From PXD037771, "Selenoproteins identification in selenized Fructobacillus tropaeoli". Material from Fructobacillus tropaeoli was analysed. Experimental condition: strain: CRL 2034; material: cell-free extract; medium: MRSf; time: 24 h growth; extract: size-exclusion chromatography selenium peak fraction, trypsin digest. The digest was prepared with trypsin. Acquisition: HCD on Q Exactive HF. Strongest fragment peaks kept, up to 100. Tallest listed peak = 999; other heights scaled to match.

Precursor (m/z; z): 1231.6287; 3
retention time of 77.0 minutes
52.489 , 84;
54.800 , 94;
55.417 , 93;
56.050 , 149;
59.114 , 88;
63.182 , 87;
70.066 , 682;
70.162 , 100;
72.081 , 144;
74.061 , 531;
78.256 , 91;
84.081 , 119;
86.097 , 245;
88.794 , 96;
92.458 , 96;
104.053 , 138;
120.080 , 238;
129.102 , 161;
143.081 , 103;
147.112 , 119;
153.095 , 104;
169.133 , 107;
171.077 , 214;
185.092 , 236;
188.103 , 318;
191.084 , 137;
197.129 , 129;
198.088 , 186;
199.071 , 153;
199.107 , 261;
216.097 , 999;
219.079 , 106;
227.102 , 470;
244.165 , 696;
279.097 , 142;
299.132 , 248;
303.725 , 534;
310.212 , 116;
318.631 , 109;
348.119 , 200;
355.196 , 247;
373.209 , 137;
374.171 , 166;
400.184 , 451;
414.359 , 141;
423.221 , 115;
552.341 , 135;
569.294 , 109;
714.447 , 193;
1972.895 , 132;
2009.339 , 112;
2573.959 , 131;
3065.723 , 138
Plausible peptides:
#1 NTTTGDSLTAVDHPLVLESMEFPEPVIELAIEPK (confidence 0.60)
Peaks accounted for:
| m/z | ion |
|---|---|
| 70.07 | Imm-P |
| 72.08 | Imm-V |
| 74.06 | y1^2+ |
| 84.08 | Imm-K-NH3 |
| 86.10 | Imm-L/I |
| 104.05 | Imm-M |
| 120.08 | Imm-F |
| 129.10 | y1-H2O |
| 147.11 | y1 |
| 169.13 | internal PV-CO |
| 188.10 | a2 |
| 191.08 | internal SM-CO |
| 197.13 | internal PV |
| 198.09 | b2-H2O |
| 199.07 | b2-NH3 |
| 199.11 | internal PE-CO |
| 216.10 | b2 |
| 219.08 | internal SM |
| 227.10 | internal PE |
| 244.17 | y2 |
| 299.13 | b3-H2O |
| 310.21 | internal PLV |
| 348.12 | internal ESM |
| 355.20 | y3-H2O |
| 373.21 | y3 |
| 374.17 | internal EFP |
| 400.18 | b4-H2O |
| 423.22 | internal PEPV |
| 552.34 | internal PLVLE |